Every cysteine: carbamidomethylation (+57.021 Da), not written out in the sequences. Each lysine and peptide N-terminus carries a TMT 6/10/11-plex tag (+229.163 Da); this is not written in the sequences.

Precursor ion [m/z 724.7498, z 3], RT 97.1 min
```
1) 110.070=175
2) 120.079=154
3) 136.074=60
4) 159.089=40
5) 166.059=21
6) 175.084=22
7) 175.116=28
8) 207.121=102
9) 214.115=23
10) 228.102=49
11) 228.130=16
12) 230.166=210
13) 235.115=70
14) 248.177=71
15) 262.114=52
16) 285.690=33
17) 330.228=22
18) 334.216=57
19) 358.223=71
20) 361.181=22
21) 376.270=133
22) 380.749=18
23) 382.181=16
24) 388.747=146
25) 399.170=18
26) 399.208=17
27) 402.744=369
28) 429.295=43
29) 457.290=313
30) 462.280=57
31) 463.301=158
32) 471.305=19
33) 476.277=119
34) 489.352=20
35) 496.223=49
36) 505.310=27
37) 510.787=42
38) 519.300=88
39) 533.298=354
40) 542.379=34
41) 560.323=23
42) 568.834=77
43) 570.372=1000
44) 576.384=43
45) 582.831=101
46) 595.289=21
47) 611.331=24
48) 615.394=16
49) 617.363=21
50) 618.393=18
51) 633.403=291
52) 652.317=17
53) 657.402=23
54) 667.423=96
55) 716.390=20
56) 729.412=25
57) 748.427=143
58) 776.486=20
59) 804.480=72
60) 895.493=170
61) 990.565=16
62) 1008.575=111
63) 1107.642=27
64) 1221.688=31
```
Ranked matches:
#1 GAVLPHFNVLFDGLSK (very strong, 99%)
Mods: only the fixed ones
Elemental formula: C97[13C]8H164N22[15N]2O25
Calculated mass: 2171.2509 Da
Error: -10.7 ppm
Explained intensity: 81%
Bond coverage: 14 of 15
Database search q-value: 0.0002
Source protein: Protein VAC14 homolog (Vac14, Q80WQ2)
Taxon: Mus musculus
What each peak is: imm H = 110.070, imm F = 120.079, int PH-CO = 207.121, int NV = 214.115, intact tag = 230.166, int PH = 235.115, int FN = 262.114, a2 = 330.228, b2 = 358.223, int FNV = 361.181, y1 = 376.270, int PHF = 382.181, int HFN = 399.170, b6++ = 402.744, a3 = 429.295, b3 = 457.290, y2 = 463.301, b7++ = 476.277, int PHFN = 496.223, b8++ = 533.298, a4 = 542.379, b4 = 570.372, y3 = 576.384, b9++ = 582.831, int PHFNV = 595.289, y4-H2O = 615.394, y4 = 633.403, b5 = 667.423, y5 = 748.427, a6 = 776.486, b6 = 804.480, y6 = 895.493, y7-H2O = 990.565, y7 = 1008.575, y8 = 1107.642, y9 = 1221.688

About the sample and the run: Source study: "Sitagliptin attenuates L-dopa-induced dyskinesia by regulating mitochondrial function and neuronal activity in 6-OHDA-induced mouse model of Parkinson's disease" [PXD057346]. The sample analysed here came from Mus musculus. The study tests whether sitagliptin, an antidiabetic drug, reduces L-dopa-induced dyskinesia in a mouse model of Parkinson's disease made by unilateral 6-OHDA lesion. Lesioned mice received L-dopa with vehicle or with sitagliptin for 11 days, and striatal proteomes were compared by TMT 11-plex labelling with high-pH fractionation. The sample: run type: fraction series; material: striatum; mixed conditions: vehicle + L-dopa and sitagliptin + L-dopa; fraction: fraction 07. Digestion enzyme: trypsin. Mass spectrometer: Orbitrap Exploris 240. Fragmentation method: HCD.